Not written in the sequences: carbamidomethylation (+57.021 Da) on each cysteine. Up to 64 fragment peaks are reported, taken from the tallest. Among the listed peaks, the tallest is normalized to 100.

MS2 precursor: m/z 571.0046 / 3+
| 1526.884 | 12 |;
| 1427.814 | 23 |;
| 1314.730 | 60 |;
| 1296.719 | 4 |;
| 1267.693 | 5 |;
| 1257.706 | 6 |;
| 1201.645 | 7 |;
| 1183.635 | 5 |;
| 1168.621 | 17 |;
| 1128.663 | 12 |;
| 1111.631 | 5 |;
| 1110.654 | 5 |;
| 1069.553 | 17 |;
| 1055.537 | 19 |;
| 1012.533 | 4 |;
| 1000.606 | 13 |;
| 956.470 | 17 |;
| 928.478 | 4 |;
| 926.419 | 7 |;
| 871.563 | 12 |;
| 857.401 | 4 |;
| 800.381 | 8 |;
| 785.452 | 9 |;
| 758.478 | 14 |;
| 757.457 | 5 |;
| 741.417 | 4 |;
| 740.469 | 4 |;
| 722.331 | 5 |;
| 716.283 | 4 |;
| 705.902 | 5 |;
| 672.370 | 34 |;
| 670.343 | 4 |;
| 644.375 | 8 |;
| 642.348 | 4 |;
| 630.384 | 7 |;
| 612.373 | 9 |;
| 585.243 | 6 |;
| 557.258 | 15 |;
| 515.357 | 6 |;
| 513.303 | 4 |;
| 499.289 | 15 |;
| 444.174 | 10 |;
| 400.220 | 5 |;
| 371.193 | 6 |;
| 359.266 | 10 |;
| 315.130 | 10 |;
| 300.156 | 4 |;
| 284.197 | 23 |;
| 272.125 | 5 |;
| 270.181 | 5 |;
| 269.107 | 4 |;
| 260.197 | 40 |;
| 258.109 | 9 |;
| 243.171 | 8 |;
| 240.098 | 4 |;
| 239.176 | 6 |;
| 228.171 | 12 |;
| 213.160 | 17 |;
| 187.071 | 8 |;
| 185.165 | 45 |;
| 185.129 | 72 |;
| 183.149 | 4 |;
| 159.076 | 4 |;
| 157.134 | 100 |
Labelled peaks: 260.197 y2 +KL | 359.266 y3 +V | 515.357 y5 +GV | 630.384 y6 +D | 758.478 y7 +K | 871.563 y8 +L | 1000.606 y9 +E | 1128.663 y10 +Q | 1257.706 y11 +E | 1314.730 y12 +G | 1427.814 y13 +I | 1526.884 y14 +V | 185.129 b2 +AI | 284.197 b3 +V | 243.171 y2-NH3 | 612.373 y6-H2O | 740.469 y7-H2O | 1110.654 y10-H2O | 1111.631 y10-NH3 | 1296.719 y12-H2O | 705.902 y13-NH3²⁺ | 157.134 a2 | 159.076 internal-GE-CO | 185.165 internal-IV-CO | 187.071 internal-GE | 213.160 internal-IV | 228.171 internal-VK | 240.098 internal-EQ-H2O | 258.109 internal-EQ | 270.181 internal-VIG | 272.125 internal-DGV | 300.156 internal-IGE | 315.130 internal-GEQ | 371.193 internal-QEL | 400.220 internal-KDGV | 444.174 internal-GEQE | 499.289 internal-QELK
Candidate peptides:
- AIVIGEQELKDGVVKL, confident
Modified residues: none | Chemical formula: C77H135N19O24 | Calculated monoisotopic mass: 1709.9927 Da | Precursor error: -0.4 ppm | Protein match: Histidine--tRNA ligase (hars-1, P34183) | Taxon: Caenorhabditis elegans | Precursor neutral mass: 1709.992 Da

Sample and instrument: The sample is from Caenorhabditis elegans. Recorded for this sample: strain: syp-4::ha(ie29); gfp::cosa-1(meIs8); genotype: HA-tagged SYP-4, GFP-tagged COSA-1; material: meiotic nuclei from germline; time: young adult (48 hours after L1); medium: peptone-enriched nematode growth medium with E. coli OP50; treatment: bait: anti-HA antibody (SYP-4::HA); extract: anti-HA immunoprecipitation, in-gel digestion. Peptides were generated by digestion with chymotrypsin.